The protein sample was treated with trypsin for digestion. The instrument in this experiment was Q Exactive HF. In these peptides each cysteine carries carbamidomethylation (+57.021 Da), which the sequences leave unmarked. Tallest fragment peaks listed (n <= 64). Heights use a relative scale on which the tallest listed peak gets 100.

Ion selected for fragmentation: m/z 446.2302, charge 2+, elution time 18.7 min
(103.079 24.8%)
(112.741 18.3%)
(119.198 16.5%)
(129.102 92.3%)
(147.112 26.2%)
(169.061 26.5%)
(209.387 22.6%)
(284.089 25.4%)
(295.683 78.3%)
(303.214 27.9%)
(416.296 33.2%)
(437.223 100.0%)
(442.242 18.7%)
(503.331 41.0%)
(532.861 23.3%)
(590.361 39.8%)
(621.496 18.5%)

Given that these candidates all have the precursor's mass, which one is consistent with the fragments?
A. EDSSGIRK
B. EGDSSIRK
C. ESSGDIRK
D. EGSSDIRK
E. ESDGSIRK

Answer: B (EGDSSIRK).

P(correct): 99%
Peak labels:
129.102 y_1-H2O
147.112 y_1
169.061 b_2-H2O
284.089 b_3-H2O
295.683 y_5^2+
303.214 y_2
416.296 y_3
437.223 precursor-H2O^2+
503.331 y_4
590.361 y_5